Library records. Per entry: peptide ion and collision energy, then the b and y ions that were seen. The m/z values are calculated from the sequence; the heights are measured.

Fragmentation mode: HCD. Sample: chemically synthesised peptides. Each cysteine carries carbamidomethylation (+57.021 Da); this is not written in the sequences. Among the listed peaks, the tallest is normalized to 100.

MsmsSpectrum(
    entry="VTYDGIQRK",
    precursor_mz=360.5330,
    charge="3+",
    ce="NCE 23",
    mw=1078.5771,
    msms={147.113: (2.49, "y1"), 201.123: (13.85, "b2"), 272.682: (1.18, "y4(2+)"), 301.193: (17.94, "y5(2+)"), 303.214: (2.58, "y2"), 358.706: (44.48, "y6(2+)"), 431.272: (7.51, "y3"), 440.238: (92.58, "y7(2+)"), 490.762: (100.00, "y8(2+)"), 536.235: (0.70, "b5"), 544.357: (3.76, "y4"), 601.378: (16.87, "y5"), 716.405: (81.64, "y6"), 879.468: (1.68, "y7")}
)

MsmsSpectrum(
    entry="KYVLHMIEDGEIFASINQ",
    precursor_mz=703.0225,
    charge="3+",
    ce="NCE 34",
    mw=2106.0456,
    msms={147.076: (100.00, "y1"), 261.119: (26.00, "y2"), 504.318: (5.73, "b4"), 593.800: (9.71, "b10(2+)"), 641.377: (4.97, "b5"), 658.321: (58.64, "b11(2+)"), 714.863: (37.43, "b12(2+)"), 772.417: (6.88, "b6"), 788.397: (9.82, "b13(2+)"), 823.916: (6.46, "b14(2+)"), 1014.544: (4.47, "b8"), 1129.571: (5.00, "b9"), 1315.635: (12.25, "b11")}
)

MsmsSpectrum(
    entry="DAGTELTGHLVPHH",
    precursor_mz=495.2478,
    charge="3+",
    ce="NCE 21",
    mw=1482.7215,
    msms={156.077: (6.48, "y1"), 187.071: (23.78, "b2"), 244.093: (4.00, "b3"), 293.136: (0.34, "y2"), 345.140: (4.20, "b4"), 370.204: (0.53, "y6(2+)"), 390.188: (8.15, "y3"), 398.714: (2.30, "y7(2+)"), 449.238: (5.24, "y8(2+)"), 474.183: (0.74, "b5"), 498.243: (0.37, "b10(2+)"), 505.780: (10.72, "y9(2+)"), 570.301: (19.81, "y10(2+)"), 587.267: (0.45, "b6"), 602.341: (0.98, "y5"), 620.825: (12.77, "y11(2+)"), 649.336: (100.00, "y12(2+)"), 664.833: (0.84, "b13(2+)"), 684.855: (0.98, "y13(2+)"), 739.400: (0.44, "y6"), 796.421: (0.73, "y7")}
)

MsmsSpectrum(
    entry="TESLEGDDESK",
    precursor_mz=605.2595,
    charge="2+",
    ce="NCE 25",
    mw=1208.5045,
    msms={147.113: (1.64, "y1"), 231.098: (78.91, "b2"), 234.145: (6.10, "y2"), 318.130: (21.02, "b3"), 363.187: (2.37, "y3"), 390.156: (0.68, "y7(2+)"), 431.214: (4.94, "b4"), 446.698: (1.23, "y8(2+)"), 478.214: (4.42, "y4"), 490.214: (5.22, "y9(2+)"), 554.736: (2.14, "y10(2+)"), 560.256: (6.53, "b5"), 593.241: (3.38, "y5"), 650.263: (42.99, "y6"), 732.305: (0.60, "b7"), 779.305: (43.38, "y7"), 847.332: (0.40, "b8"), 892.389: (17.79, "y8"), 976.374: (0.84, "b9"), 979.421: (100.00, "y9"), 1063.406: (0.15, "b10"), 1108.464: (1.69, "y10")}
)

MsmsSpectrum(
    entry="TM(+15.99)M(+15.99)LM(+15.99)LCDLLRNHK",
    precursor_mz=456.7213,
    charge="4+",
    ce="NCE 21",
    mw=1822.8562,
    msms={147.113: (5.91, "y1"), 249.090: (2.72, "b2"), 352.519: (3.48, "y8(3+)"), 390.213: (7.65, "y9(3+)"), 390.746: (5.65, "y6(2+)"), 396.126: (7.23, "b3"), 439.225: (8.91, "y10(3+)"), 448.259: (27.20, "y7(2+)"), 476.920: (1.08, "y11(3+)"), 509.210: (39.99, "b4"), 525.932: (3.36, "y12(3+)"), 528.274: (69.78, "y8(2+)"), 559.924: (1.02, "b13(3+)"), 574.943: (6.01, "y13(3+)"), 584.816: (100.00, "y9(2+)"), 656.245: (19.46, "b5"), 658.334: (5.93, "y10(2+)"), 769.329: (2.82, "b6")}
)

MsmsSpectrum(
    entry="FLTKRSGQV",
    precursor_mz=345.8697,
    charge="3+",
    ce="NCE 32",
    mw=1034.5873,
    msms={118.086: (100.00, "y1"), 261.160: (59.62, "b2"), 337.701: (6.28, "y6(2+)"), 362.207: (8.45, "b3"), 388.225: (17.48, "y7(2+)"), 395.732: (24.04, "b7(2+)"), 444.767: (13.92, "y8(2+)"), 459.761: (8.31, "b8(2+)"), 546.299: (19.92, "y5"), 674.394: (29.64, "y6"), 775.442: (39.82, "y7"), 790.457: (14.66, "b7")}
)

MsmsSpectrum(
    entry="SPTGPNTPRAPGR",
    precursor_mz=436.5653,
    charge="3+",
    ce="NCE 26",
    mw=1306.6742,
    msms={175.119: (10.85, "y1"), 185.092: (16.42, "b2"), 483.267: (18.42, "y9(2+)"), 511.778: (72.71, "y10(2+)"), 562.302: (100.00, "y11(2+)"), 567.289: (14.53, "b12(2+)"), 610.828: (9.32, "y12(2+)")}
)